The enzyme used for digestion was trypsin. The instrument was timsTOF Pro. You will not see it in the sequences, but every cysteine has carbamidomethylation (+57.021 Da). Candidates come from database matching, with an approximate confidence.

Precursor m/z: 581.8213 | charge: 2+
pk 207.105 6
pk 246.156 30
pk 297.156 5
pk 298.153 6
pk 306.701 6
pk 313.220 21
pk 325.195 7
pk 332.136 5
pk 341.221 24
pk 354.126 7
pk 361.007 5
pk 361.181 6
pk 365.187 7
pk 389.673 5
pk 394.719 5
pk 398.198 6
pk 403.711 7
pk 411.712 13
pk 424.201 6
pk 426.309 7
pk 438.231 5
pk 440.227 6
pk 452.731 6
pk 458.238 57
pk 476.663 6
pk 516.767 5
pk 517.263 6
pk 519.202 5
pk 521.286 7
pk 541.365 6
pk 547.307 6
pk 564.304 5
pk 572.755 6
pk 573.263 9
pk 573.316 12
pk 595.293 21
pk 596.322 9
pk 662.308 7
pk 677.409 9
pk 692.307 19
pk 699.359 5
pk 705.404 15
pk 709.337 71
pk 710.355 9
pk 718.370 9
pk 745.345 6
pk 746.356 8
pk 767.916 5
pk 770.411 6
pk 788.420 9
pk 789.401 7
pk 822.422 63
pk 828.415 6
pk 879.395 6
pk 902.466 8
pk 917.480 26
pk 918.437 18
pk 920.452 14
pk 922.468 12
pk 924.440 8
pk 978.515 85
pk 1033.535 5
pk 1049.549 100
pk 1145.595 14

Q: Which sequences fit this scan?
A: IAGVINHPDAR (high)

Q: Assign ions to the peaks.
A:
y2	246.156
y3	361.181
y4	458.238
y5	595.293
y5 2+	298.153
y6	709.337
y7	822.422
y7 2+	411.712
y9	978.515
y10	1049.549
b4	341.221
b7	705.404
b9	917.480
y4-H2O	440.227
y6-NH3	692.307
y8-NH3 2+	452.731
y10-NH3 2+	516.767
a7	677.409
p-NH3 2+	573.316

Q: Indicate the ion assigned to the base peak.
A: The ion y10 gives the peak at m/z 1049.549; it corresponds to the last 10 residues (AGVINHPDAR), charge 1+.

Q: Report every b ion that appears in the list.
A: b4, b7 and b9.

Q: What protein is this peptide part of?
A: Poly(3-hydroxyalkanoate) polymerase (CCNA_01444, A0A0H3C9D4), residues 591 to 601.